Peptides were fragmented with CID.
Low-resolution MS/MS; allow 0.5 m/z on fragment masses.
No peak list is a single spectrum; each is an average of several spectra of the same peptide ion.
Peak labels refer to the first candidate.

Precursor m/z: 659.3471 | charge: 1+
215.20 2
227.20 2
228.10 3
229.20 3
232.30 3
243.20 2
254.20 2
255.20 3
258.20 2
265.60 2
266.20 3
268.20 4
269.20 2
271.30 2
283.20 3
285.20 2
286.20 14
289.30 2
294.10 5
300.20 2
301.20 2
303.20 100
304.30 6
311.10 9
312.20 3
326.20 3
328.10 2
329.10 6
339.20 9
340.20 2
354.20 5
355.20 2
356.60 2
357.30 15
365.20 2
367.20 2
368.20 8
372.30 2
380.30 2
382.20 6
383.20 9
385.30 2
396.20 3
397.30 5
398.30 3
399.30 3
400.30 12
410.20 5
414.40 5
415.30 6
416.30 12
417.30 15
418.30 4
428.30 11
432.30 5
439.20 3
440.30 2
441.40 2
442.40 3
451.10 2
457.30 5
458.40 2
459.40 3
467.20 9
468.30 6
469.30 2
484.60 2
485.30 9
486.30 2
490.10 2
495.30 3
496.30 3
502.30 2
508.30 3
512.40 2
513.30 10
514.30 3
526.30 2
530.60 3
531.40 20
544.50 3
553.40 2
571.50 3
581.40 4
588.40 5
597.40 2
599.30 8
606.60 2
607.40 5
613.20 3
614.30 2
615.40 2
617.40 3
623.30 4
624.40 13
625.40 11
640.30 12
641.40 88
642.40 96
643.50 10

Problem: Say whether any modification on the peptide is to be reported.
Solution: No modification to report.

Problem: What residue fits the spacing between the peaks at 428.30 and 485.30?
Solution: With a residue mass of 57.02, glycine (G) matches the gap of 57.00.

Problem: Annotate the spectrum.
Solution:
ion	m/z
y3 +AGR	303.20
y5 +VE	531.40
b4	357.30
b5 +A	428.30
b6 +G	485.30
y3-NH3	286.20
y5-H2O	513.30
b4-H2O	339.20
b6-H2O	467.20
a5	400.30
precursor-H2O	641.40
precursor-NH3	642.40
b6 isotope	486.30
y5-H2O isotope	514.30

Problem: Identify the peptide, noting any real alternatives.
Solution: AGVEAGR (confident, 99%)

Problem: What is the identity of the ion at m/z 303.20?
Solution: For m/z 303.20, the assignment is y3: the last 3 residues (AGR), charge 1+.

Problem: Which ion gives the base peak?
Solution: You are looking at y3 at m/z 303.20, which corresponds to the last 3 residues (AGR), charge 1+.

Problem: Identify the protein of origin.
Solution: Large ribosomal subunit protein uL3 (rplC, P60438), residues 71 to 77.

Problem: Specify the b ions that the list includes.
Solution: b4, b5 and b6.